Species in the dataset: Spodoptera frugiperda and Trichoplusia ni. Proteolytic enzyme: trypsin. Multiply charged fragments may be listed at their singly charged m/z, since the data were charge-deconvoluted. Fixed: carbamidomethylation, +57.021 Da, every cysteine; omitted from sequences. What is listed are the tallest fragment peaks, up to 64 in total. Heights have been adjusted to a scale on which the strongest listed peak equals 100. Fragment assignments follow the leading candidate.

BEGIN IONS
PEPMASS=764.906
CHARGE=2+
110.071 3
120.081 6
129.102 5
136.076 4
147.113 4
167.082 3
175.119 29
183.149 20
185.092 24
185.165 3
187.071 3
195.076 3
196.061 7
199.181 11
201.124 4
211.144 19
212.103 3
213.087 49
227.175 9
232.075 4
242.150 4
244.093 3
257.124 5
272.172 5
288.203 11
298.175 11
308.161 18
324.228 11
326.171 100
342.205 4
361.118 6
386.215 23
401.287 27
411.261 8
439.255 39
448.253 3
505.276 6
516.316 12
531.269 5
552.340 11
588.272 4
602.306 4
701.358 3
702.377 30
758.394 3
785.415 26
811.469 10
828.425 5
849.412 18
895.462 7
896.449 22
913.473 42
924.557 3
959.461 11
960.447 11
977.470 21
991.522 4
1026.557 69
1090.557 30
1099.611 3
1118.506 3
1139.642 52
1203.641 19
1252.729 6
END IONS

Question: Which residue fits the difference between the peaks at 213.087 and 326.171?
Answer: Gap 113.084: leucine or isoleucine (L/I), residue mass 113.084.

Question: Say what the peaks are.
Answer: y1 = 175.119, y2 = 288.203, y3 = 401.287, y4 = 516.316, y6 = 702.377, y7 = 849.412, y8 = 977.470, y9 = 1090.557, y10 = 1203.641, b2 = 213.087, b3 = 326.171, b4 = 439.255, b5 = 552.340, y7-64 = 785.415, y8-64 = 913.473, y8-18 = 959.461, y8-17 = 960.447, y9-64 = 1026.557, y10-64 = 1139.642, y11-64 = 1252.729, b2-18 = 195.076, b3-18 = 308.161, a2 = 185.092, a3 = 298.175, a4 = 411.261, PI-28 internal = 183.149, GE internal = 187.071, IL-28 internal = 199.181, PI internal = 211.144, IL internal = 227.175, LQ internal = 242.150, PIL internal = 324.228, DIL internal = 342.205

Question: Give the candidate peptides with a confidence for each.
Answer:
* DPILLQM(+15.99)GEDILR, probability 0.99

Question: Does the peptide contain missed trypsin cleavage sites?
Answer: Zero.